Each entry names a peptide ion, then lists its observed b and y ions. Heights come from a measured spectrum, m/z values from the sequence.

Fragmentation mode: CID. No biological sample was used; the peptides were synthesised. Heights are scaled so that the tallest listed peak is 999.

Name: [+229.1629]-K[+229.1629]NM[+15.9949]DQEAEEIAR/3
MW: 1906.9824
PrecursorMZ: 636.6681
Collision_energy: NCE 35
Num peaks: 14
359.2401 200 y3
482.2703 999 b4++
488.2827 250 y4
546.2996 100 b5++
587.4281 50 b1
610.8209 450 b6++
646.3395 50 b7++
688.3624 200 y6
710.8608 350 b8++
775.3821 400 b9++
817.4050 100 y7
831.9241 250 b10++
867.4426 150 b11++
945.4636 549 y8

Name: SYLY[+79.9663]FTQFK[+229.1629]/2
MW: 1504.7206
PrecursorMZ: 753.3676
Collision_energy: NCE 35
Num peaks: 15
251.1026 50 b2
364.1867 60 b3
376.2757 519 y1
523.3442 999 y2
571.7779 20 y6++
607.2164 310 b4
628.3199 310 y7++
651.4027 310 y3
709.8516 90 y8++
855.3325 100 b6
899.5188 420 y5
983.3911 270 b7
1130.4595 200 b8
1142.5485 160 y6
1255.6326 20 y7

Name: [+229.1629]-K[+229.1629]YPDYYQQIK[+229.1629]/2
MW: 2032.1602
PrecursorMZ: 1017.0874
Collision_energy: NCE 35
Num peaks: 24
376.2757 230 y1
489.3598 120 y2
563.3209 10 b5++
587.4281 480 b1
617.4184 110 y3
644.8525 20 b6++
708.8818 100 b7++
723.8770 40 y9++
745.4769 90 y4
750.4915 360 b2
772.9111 210 b8++
829.4531 70 b9++
847.5442 20 b3
908.5403 120 y5
962.5712 999 b4
1071.6036 849 y6
1125.6345 90 b5
1186.6306 30 y7
1283.6833 589 y8
1288.6978 100 b6
1416.7563 120 b7
1446.7467 350 y9
1544.8149 170 b8
1657.8990 190 b9

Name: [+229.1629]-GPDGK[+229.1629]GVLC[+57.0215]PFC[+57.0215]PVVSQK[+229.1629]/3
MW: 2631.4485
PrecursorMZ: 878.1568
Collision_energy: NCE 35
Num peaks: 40
287.1917 40 b1
376.2757 220 y1
443.7816 40 y6++
457.2790 20 b5++
485.7897 50 b6++
499.2714 699 b3
504.3343 140 y2
523.7969 50 y7++
535.3240 270 b7++
591.3663 639 y3
645.8575 110 y9++
671.8813 619 b9++
690.4348 210 y4
720.4077 80 b10++
725.8729 130 y10++
782.4149 30 y11++
789.5032 200 y5
793.9419 470 b11++
860.4598 549 y13++
886.5559 599 y6
913.5507 30 b5
922.4836 30 b13++
972.0178 310 b14++
1021.5520 320 b15++
1039.0887 30 y14++
1046.5865 250 y7
1065.0680 110 b16++
1067.5995 999 y15++
1069.6406 120 b7
1125.1129 30 y16++
1129.0973 60 b17++
1173.6394 80 y17++
1182.7247 140 b8
1193.6550 40 y8
1290.7078 290 y9
1342.7554 80 b9
1450.7384 120 y10
1563.8225 60 y11
1586.8765 20 b11
1746.9071 30 b12

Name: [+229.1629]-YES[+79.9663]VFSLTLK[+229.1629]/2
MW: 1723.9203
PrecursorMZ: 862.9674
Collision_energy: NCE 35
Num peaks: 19
376.2757 609 y1
393.2336 170 b1
489.3598 310 y2
522.2761 669 b2
590.4075 579 y3
602.3330 30 y8++
689.2745 90 b3
703.4915 430 y4
788.3429 60 b4
790.5236 709 y5
935.4113 390 b5
937.5920 999 y6
1022.4434 40 b6
1036.6604 949 y7
1135.5275 30 b7
1203.6588 260 y8
1236.5751 40 b8
1332.7013 40 y9
1349.6592 40 b9

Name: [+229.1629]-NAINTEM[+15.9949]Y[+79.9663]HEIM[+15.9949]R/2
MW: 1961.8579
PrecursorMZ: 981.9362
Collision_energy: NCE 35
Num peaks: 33
322.1544 50 y2
344.2131 360 b1
415.2502 400 b2
435.2384 230 y3
472.6884 60 y6++
528.3343 739 b3
546.2061 110 y7++
564.2810 100 y4
610.7274 30 y8++
642.3773 500 b4
661.2513 50 y9++
701.3399 200 y5
718.2727 70 y10++
743.4249 240 b5
764.8207 220 b10++
774.8148 60 y11++
810.3333 210 y12++
821.3627 190 b11++
872.4675 999 b6
894.8804 130 b12++
944.3696 390 y6
1019.5029 120 b7
1091.4050 350 y7
1220.4476 30 y8
1262.5326 160 b8
1321.4952 280 y9
1399.5914 150 b9
1435.5382 360 y10
1528.6340 280 b10
1548.6222 150 y11
1619.6593 120 y12
1641.7181 170 b11
1788.7535 150 b12

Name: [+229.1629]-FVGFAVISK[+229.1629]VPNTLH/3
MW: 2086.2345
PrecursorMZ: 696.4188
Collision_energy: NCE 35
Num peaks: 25
269.1608 10 y2
370.2085 20 y3
377.2386 20 b1
476.3070 30 b2
533.3285 10 b3
562.8349 40 y8++
581.3042 190 y5
619.3770 40 y9++
668.9111 30 y10++
680.3969 80 b4
704.4297 200 y11++
751.4340 70 b5
753.9761 999 b10++
802.5024 10 b11++
850.5024 100 b6
856.0089 20 y14++
859.5239 100 b12++
910.0477 220 b13++
963.5865 40 b7
966.5898 589 b14++
1037.6305 10 y7
1050.6185 20 b8
1124.6625 20 y8
1237.7466 10 y9
1506.9448 10 b10

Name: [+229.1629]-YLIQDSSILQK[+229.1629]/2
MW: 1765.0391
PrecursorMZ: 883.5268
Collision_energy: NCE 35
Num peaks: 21
376.2757 280 y1
393.2336 280 b1
504.3343 240 y2
506.3176 500 b2
617.4184 340 y3
619.4017 440 b3
630.8717 20 y9++
730.5024 140 y4
747.4603 240 b4
817.5345 140 y5
862.4872 999 b5
904.5665 919 y6
949.5192 90 b6
1019.5934 350 y7
1036.5513 130 b7
1147.6520 460 y8
1149.6353 180 b8
1260.7361 300 y9
1262.7194 240 b9
1373.8202 280 y10
1390.7780 180 b10

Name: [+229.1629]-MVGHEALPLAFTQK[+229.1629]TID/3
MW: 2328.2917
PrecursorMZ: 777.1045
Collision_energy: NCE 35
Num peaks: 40
327.6834 93 b4++
361.2107 23 b1
392.2047 302 b5++
417.2502 46 y5++
427.7232 999 b6++
460.2791 46 b2
467.7740 23 y6++
484.2653 953 b7++
517.3006 139 b3
532.7916 232 b8++
541.3082 46 y7++
576.8267 46 y8++
589.3337 488 b9++
624.8522 604 b10++
633.3688 23 y9++
654.3595 93 b4
681.8951 906 y10++
698.3864 581 b11++
705.4344 232 y4
738.4372 93 y11++
748.9103 558 b12++
783.4021 93 b5
812.9396 349 b13++
833.4930 232 y5
854.4392 116 b6
907.0065 93 y14++
934.5406 395 y6
935.5172 186 y15++
967.5233 883 b7
985.0515 116 y16++
991.5685 279 b14++
1042.0924 93 b15++
1064.5760 93 b8
1081.6091 372 y7
1098.6344 70 b16++
1152.6462 139 y8
1177.6600 23 b9
1248.6971 23 b10
1265.7302 46 y9
1362.7831 325 y10

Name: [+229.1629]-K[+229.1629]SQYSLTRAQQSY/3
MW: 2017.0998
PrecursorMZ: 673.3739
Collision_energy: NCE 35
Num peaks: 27
269.1132 148 y2
294.2177 148 b1++
337.7337 222 b2++
401.7630 814 b3++
483.7538 666 y8++
525.2303 37 y4
527.2698 888 y9++
583.3527 481 b6++
587.4281 185 b1
596.2675 37 y5
608.8015 37 y10++
633.8765 407 b7++
711.9271 407 b8++
747.4457 259 b9++
752.3686 148 y6
802.5187 518 b3
811.4749 999 b10++
853.4163 444 y7
875.5042 925 b11++
919.0203 333 b12++
965.5820 74 b4
966.5003 259 y8
1053.5323 518 y9
1165.6981 37 b6
1216.5957 333 y10
1344.6543 37 y11
1431.6863 148 y12

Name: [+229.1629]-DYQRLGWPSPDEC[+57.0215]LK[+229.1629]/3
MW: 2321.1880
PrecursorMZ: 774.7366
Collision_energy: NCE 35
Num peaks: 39
345.1971 220 b1
376.2757 626 y1
389.7202 51 y4++
396.7137 169 b4++
453.2558 34 b5++
481.7665 135 b6++
489.3598 288 y2
495.7600 220 y6++
508.2605 119 b2
539.2760 68 y7++
574.8062 356 b7++
587.8024 169 y8++
623.3325 220 b8++
636.3190 169 b3
649.3904 390 y3
666.8485 508 b9++
680.8420 85 y9++
709.3528 135 y10++
715.3749 119 b10++
778.4330 254 y4
792.4202 51 b4
837.4097 339 b12++
843.9454 119 y12++
893.4600 169 y5
905.5042 68 b5
907.9747 34 y13++
917.4250 254 b13++
962.5257 119 b6
973.9670 305 b14++
989.5063 999 y14++
990.5128 677 y6
1077.5448 135 y7
1148.6050 305 b7
1174.5975 440 y8
1332.6898 68 b9
1360.6769 34 y9
1417.6984 51 y10
1530.7823 34 y11
1544.7695 85 b11

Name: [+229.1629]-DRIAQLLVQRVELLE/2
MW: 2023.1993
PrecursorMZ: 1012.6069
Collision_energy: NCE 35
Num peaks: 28
345.1971 40 b1
501.2982 40 b2
520.3267 30 b7++
569.8609 30 b8++
614.3823 10 b3
633.8902 40 b9++
685.4194 20 b4
711.9407 130 b10++
758.4407 40 y6
761.4750 30 b11++
762.4614 30 y13++
813.4780 40 b5
825.9963 470 b12++
840.5120 999 y14++
882.5383 130 b13++
886.4993 40 y7
926.5621 80 b6
939.0803 460 b14++
985.5677 60 y8
1039.6461 50 b7
1098.6517 50 y9
1138.7146 60 b8
1211.7358 40 y10
1266.7732 40 b9
1339.7944 30 y11
1410.8315 70 y12
1523.9155 70 y13
1680.0167 10 y14